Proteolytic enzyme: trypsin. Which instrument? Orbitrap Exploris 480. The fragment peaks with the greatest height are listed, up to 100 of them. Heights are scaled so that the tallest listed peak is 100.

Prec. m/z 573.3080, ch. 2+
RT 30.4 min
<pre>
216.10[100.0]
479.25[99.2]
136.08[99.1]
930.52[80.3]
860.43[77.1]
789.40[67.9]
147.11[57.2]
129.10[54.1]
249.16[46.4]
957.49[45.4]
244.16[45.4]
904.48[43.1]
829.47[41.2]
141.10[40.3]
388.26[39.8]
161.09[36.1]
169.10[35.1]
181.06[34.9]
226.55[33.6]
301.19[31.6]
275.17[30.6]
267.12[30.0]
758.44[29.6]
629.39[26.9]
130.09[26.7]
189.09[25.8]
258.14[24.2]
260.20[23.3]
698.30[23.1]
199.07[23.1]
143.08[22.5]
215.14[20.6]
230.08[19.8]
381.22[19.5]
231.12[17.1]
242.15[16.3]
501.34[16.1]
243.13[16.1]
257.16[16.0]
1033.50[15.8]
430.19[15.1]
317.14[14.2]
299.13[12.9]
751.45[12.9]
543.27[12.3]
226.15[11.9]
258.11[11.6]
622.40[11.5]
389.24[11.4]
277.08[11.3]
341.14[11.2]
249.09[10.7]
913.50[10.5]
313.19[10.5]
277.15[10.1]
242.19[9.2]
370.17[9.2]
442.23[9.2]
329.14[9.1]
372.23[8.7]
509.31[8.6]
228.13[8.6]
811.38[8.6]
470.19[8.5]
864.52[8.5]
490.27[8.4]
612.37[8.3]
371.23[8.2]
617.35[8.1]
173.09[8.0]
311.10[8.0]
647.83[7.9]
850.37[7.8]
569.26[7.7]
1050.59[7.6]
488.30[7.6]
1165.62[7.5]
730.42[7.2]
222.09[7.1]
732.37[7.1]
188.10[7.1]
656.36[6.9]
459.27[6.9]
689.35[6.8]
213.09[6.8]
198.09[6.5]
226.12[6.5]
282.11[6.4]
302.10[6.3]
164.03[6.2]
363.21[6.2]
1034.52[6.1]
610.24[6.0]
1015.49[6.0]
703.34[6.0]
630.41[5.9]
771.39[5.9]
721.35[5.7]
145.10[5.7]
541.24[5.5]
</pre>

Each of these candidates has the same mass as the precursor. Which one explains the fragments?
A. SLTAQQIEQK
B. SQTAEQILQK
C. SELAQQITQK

Candidate B. A count of matched b and y ions gives 2 for A, 9 for B and 2 for C.

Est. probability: 90%
Peak identities: y1 = 147.11, y2 = 275.17, y3 = 388.26, y4 = 501.34, y6 = 758.44, y7 = 829.47, y8 = 930.52, b2 = 216.10, b3 = 317.14, y1-H2O = 129.10, y1-NH3 = 130.09, y2-H2O = 257.16, y2-NH3 = 258.14, y3-NH3 = 371.23, y5-NH3 = 612.37, y8-NH3 = 913.50, b2-H2O = 198.09, b2-NH3 = 199.07, b3-H2O = 299.13, b4-H2O = 370.17, a2 = 188.10, int(AEQ) = 329.14, int(QTAE) = 430.19, int(AEQI) = 442.23
Looks chimeric with: LYM(ox)EDGEIELKHPK [z=3] - y2 = 244.16, b2 = 277.15, y3 = 381.22, y4 = 509.31, y5 = 622.40, y6 = 751.45, y7 = 864.52, y9 = 1050.59, y10 = 1165.62